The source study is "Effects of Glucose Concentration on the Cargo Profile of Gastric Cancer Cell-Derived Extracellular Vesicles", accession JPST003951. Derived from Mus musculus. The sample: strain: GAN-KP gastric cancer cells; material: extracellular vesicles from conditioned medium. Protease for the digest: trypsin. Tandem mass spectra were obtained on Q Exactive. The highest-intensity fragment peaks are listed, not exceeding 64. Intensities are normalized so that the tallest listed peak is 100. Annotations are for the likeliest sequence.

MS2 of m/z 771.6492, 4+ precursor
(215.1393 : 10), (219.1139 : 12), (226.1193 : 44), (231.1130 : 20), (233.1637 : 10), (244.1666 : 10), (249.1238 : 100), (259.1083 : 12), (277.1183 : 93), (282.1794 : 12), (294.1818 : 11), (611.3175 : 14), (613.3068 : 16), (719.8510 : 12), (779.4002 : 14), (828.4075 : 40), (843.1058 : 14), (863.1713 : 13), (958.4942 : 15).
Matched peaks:
  294.1818 y2 +FK
  828.4075 y13^2+
  958.4942 y15^2+ +LF
  277.1183 b2 +EF
  259.1083 b2-H2O
  249.1238 a2
  219.1139 int FA
  226.1193 int PQ
  282.1794 int IPA
  611.3175 int PQGTNI
Suggested sequence: EFIPAPQGTNILFAFFAQHFTHQFFK
Estimated probability: 60%
Alternative assignments: none found